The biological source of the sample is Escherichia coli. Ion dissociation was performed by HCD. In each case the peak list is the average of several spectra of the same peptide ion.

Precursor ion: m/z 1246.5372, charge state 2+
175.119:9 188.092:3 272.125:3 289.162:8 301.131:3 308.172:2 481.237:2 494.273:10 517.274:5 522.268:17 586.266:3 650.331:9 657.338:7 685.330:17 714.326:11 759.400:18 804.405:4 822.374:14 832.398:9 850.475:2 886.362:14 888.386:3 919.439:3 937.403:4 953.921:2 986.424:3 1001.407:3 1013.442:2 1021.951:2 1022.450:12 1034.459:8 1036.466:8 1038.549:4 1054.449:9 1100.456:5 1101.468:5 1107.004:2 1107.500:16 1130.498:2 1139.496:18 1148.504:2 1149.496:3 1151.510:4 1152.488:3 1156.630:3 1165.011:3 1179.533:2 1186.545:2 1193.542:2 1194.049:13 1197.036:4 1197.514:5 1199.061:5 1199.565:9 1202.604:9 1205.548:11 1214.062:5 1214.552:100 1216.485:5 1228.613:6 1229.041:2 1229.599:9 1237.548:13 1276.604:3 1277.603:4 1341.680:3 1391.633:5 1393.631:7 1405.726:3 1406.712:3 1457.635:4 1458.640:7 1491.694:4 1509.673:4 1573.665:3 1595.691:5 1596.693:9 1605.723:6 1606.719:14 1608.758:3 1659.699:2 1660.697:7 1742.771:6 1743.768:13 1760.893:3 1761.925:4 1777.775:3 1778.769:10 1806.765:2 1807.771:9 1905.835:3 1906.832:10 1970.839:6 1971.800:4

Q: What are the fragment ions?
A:
175.12: y1
586.27: y4
714.33: y5
886.36: y7
1001.41: y8
1100.46: y9
1458.64: y12
1573.67: y13
1660.70: y14
1807.77: y15
1970.84: y16
1054.45: y17++
1139.50: y19++
1197.04: y20++
272.13: b3
522.27: b5
685.33: b6
832.40: b7
919.44: b8
1034.46: b9
1149.50: b10
1277.60: b11
1491.69: b13
1606.72: b14
1778.77: b16
1906.83: b17
953.92: b17++
650.33: y5-CH4SO
822.37: y7-CH4SO
937.40: y8-CH4SO
1036.47: y9-CH4SO
1151.51: y10-CH4SO
1197.51: y10-H2O
1509.67: y13-CH4SO
1596.69: y14-CH4SO
1743.77: y15-CH4SO
1022.45: y17-CH4SO++
1107.50: y19-CH4SO++
1130.50: y19-H2O++
1165.01: y20-CH4SO++
494.27: a5
657.34: a6
804.41: a7
1214.55: precursor-CH4SO++
1237.55: precursor-H2O++
308.17: GLH internal
1101.47: y9 M+1

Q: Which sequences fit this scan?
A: VDGLHYFSDN[Deamidated]KDVDGDQTYM[Oxidation]R
Confidence: confident

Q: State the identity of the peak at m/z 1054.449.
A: m/z 1054.449, ion y17++, the last 17 residues (HYFSDNKDVDGDQTYMR), charge 2+.

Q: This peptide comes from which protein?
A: Outer membrane porin C (ompC, P06996), residues 38 to 58.

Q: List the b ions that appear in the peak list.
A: b3, b5, b6, b7, b8, b9, b10, b11, b13, b14, b16 and b17.